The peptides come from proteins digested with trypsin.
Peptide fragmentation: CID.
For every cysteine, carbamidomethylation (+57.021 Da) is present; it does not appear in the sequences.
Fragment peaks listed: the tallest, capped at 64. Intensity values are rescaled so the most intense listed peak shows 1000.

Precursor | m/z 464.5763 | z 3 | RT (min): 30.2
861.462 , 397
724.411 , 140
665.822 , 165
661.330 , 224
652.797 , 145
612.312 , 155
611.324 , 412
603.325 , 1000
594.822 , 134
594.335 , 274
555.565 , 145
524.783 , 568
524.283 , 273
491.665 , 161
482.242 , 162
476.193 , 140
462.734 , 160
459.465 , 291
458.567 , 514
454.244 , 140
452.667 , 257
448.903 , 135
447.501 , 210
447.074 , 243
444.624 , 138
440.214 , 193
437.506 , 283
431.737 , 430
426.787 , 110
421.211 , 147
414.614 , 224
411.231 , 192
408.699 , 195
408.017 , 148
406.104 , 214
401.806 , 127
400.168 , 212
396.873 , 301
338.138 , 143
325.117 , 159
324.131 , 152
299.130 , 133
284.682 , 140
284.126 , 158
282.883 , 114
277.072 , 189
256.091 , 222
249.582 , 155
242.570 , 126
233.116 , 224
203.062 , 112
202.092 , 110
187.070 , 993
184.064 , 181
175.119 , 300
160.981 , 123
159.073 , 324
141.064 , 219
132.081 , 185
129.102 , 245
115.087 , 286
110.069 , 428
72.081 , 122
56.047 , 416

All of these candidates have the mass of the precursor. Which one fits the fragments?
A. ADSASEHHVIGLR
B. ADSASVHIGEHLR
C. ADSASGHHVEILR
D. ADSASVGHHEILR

B fits best. Tally of matched b and y ions: 4 for A, 7 for B, 4 for C and 5 for D.

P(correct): 99%
Interpreted peaks:
175.119 → y1
611.324 → y5
724.411 → y6
861.462 → y7
524.283 → y9²⁺
603.325 → y11²⁺
187.070 → b2
256.091 → b3-H2O
458.567 → p-H2O³⁺
324.131 → GEH internal
72.081 → Imm-V
110.069 → Imm-H